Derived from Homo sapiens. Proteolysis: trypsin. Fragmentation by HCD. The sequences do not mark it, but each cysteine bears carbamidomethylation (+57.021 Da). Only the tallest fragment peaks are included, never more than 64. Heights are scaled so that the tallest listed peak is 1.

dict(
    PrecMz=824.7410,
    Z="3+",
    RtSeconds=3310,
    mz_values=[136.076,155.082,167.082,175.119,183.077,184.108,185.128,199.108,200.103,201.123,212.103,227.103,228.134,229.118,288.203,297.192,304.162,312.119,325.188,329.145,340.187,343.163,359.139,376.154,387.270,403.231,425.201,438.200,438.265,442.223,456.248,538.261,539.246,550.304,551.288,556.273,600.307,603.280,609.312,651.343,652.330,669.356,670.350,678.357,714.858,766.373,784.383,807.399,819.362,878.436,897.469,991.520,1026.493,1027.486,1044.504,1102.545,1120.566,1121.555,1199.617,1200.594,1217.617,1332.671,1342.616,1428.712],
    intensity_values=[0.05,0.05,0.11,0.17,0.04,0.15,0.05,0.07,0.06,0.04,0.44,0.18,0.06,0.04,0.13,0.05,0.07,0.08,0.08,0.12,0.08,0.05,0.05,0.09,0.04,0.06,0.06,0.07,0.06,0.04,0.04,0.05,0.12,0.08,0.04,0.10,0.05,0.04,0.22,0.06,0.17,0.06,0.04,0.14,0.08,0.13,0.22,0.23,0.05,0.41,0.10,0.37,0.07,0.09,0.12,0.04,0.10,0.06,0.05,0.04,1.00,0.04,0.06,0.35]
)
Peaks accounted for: 175.119 (y1 +R); 304.162 (y2 +E); 403.231 (y3 +V); 550.304 (y4 +F); 678.357 (y5 +Q); 807.399 (y6 +E); 878.436 (y7 +A); 991.520 (y8 +L); 1120.566 (y9 +E); 1217.617 (y10 +P); 609.312 (y10++); 1428.712 (y12 +PN); 714.858 (y12++); 200.103 (b2 +QA); 329.145 (b3 +E); 556.273 (b5 +LN); 669.356 (b6 +I); 784.383 (b7 +D); 897.469 (b8 +I); 1044.504 (b9 +M[Oxidation]); 1102.545 (y9-H2O); 1200.594 (y10-NH3); 600.307 (y10-H2O++); 183.077 (b2-NH3); 312.119 (b3-NH3); 425.201 (b4-NH3); 538.261 (b5-H2O); 539.246 (b5-NH3); 651.343 (b6-H2O); 652.330 (b6-NH3); 766.373 (b7-H2O); 1026.493 (b9-H2O); 1027.486 (b9-NH3); 184.108 (internal-PN-CO); 185.128 (internal-LA); 199.108 (internal-PE-CO); 201.123 (internal-ID-CO); 212.103 (internal-PN); 227.103 (internal-PE); 228.134 (internal-LN); 229.118 (internal-ID); 340.187 (internal-PEL); 343.163 (internal-NID); 359.139 (internal-M[Oxidation]PN); 376.154 (internal-DIM[Oxidation]); 438.200 (internal-PNPE); 456.248 (internal-LNID)
Sequences that fit:
#1 QAELNIDIM[Oxidation]PNPELAEQFVER | very strong, 99%
Modifications: oxidation on M9 | Chemical formula: C107H170N28O37S | Cleavages seen: 17 of 20 | Taxon: Homo sapiens